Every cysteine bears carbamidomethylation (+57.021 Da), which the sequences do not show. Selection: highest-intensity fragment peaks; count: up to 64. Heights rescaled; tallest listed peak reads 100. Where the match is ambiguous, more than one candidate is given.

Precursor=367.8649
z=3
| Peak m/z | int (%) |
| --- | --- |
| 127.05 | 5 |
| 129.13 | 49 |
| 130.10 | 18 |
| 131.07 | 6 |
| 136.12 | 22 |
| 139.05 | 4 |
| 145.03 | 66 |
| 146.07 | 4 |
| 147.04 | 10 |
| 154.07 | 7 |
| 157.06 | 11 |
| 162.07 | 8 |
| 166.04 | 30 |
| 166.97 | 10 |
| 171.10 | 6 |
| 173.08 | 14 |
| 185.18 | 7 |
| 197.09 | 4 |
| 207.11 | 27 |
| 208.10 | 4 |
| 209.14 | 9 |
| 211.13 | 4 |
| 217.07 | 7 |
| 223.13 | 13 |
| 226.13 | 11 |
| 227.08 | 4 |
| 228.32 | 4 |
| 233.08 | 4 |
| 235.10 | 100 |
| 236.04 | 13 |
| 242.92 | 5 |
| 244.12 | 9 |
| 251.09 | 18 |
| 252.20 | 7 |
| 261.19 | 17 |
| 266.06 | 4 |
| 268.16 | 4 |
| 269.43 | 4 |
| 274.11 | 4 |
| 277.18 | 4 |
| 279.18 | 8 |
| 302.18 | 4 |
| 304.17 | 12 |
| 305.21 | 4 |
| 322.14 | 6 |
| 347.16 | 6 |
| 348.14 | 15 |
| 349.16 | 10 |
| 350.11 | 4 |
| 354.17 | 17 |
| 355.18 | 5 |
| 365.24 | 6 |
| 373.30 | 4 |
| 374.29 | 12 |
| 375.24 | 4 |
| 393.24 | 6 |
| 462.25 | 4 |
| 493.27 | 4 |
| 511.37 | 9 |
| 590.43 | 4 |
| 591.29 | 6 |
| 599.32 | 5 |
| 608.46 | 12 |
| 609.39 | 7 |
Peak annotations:
- 129.13: y1-H2O
- 145.03: a2
- 147.04: y1
- 173.08: b2
- 261.19: y2
- 373.30: y6++
- 374.29: y3
- 375.24: y3 isotope
- 511.37: y4
- 591.29: b6
- 608.46: y5
Leading candidate: TASPHPHLNK (almost certain)
Modifications: none
Formula: C48H76N16O14
Monoisotopic mass: 1100.5727 Da
Precursor mass error: +0.2 ppm
Explained intensity: 28%
Cleavages seen: 7 of 9
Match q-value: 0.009
Protein's organism: Rattus norvegicus
Order taken from the database: T1-A2, S3-P4

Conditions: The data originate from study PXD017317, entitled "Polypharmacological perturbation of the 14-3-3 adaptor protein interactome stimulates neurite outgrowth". Taxonomy: Rattus norvegicus. Experimental condition: material: cortical neuron lysate; time: 7 days in vitro; extract: GST-14-3-3 epsilon pull-down. Protein cleavage by trypsin. The experiment used Orbitrap Fusion as its mass spectrometer. Fragments were measured at unit resolution, so match them within 0.5 m/z.